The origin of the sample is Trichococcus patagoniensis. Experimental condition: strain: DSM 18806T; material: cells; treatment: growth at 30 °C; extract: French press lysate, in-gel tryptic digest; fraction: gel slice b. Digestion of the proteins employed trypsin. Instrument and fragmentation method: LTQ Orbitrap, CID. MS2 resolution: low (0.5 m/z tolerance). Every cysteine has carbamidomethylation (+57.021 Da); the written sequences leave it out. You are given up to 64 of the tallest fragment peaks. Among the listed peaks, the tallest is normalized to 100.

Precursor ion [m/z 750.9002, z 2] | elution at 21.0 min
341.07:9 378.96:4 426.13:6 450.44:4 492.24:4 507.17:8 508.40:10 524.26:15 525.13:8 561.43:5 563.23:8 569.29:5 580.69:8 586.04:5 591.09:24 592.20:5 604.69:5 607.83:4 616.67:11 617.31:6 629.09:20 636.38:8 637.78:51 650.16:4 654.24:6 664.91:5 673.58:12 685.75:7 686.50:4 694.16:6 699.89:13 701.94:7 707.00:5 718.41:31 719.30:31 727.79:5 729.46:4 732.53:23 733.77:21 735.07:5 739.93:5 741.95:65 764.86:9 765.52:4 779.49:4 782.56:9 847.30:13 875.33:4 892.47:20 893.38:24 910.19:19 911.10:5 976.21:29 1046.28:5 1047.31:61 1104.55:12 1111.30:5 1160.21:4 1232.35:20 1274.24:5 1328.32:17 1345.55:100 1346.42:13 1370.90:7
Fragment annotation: 654.24 y5; 910.19 y7 +QQ; 1047.31 y8 +H; 524.26 y8²⁺; 580.69 y9²⁺ +I; 637.78 y10²⁺ +N; 694.16 y11²⁺ +L; 341.07 b3 +LLN; 591.09 b5 +IH; 719.30 b6 +Q; 847.30 b7 +Q; 976.21 b8 +E; 1104.55 b9 +Q; 1232.35 b10 +Q; 616.67 b10²⁺; 1345.55 b11 +L; 378.96 y3-H2O; 507.17 y4-H2O; 893.38 y7-NH3; 426.13 a4; 563.23 a5; 741.95 p-H2O²⁺; 592.20 b5 M+1; 911.10 y7 M+1; 1346.42 b11 M+1
Top candidate: LLNIHQQEQQLH
Confidence: 0.99
Modified residues: none; Formula: C65H105N21O20; Theoretical neutral mass: 1499.7845 Da; Precursor mass error: +0.9 ppm; Intensity explained: 63%; Neutral mass: 1499.786 Da; Stretches of unproven order: none